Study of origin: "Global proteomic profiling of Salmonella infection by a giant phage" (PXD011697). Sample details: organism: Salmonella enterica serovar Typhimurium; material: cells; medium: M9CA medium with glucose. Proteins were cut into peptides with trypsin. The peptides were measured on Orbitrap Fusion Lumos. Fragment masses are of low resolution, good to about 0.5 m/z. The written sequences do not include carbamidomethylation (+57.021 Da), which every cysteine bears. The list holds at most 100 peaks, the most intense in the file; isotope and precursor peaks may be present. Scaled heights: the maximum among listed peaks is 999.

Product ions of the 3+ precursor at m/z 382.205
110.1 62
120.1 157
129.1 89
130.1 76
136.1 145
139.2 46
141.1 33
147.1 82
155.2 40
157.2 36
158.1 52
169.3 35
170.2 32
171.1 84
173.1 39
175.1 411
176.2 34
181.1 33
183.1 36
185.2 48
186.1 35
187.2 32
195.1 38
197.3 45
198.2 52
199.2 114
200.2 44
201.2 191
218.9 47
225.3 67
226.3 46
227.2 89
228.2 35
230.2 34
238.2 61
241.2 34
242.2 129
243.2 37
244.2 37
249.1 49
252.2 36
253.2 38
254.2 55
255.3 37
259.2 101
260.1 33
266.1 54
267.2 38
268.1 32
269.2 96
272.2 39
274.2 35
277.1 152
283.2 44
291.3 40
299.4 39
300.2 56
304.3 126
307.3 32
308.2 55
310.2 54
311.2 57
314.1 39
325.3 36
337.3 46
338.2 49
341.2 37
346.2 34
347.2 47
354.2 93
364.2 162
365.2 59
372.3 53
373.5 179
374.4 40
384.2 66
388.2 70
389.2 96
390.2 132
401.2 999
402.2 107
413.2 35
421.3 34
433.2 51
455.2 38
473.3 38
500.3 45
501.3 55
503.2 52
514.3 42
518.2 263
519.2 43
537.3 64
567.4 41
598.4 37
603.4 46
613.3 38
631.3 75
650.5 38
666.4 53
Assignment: LQM(ox)ELLPER - 0.50; else LQM(ox)ELIPER - 0.50
The I/L forms fit the peaks equally well.
Identified fragments for the leading candidate:
mz,ion
175.1,y1+
201.2,y3++
242.2,b2+
304.3,y2+
389.2,b3+
401.2,y3+
402.2,y3+ iso1
514.3,y4+
518.2,b4+
519.2,b4+ iso1
631.3,b5+